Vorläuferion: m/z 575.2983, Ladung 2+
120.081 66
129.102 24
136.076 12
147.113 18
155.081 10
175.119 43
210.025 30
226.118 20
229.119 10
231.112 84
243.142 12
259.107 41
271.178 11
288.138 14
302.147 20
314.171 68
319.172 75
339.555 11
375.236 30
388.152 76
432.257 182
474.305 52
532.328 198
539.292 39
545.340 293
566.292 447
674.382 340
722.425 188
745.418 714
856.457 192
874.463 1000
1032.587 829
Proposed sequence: QFEAELLSGR
Match probability: 0.99
Modified residues: none | Elemental formula: C50H80N14O17 | Calculated monoisotopic mass: 1148.5826 Da | Mass error: -0.5 ppm | Source protein: Pyridoxal kinase (PDXK, O00764) | Location: 151-160 | Organism: Homo sapiens
Peak labels: 120.081 [imm(F)], 175.119 [y(1)], 259.107 [b(2)-NH3], 302.147 [y(3)-NH3], 314.171 [int. AEL], 319.172 [y(3)], 388.152 [b(3)-NH3], 432.257 [y(4)], 545.340 [y(5)], 566.292 [precursor-H2O^2+], 674.382 [y(6)], 745.418 [y(7)], 856.457 [y(8)-H2O], 874.463 [y(8)]

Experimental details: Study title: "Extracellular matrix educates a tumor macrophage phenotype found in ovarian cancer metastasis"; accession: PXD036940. In terms of species, the sample is from Homo sapiens. Sample details: clinical group: ovarian cancer metastasis; extract: ECM enrichment, urea solubilization, trypsin digest. Enzymatic digestion was performed using trypsin. Analysis was carried out on Q Exactive.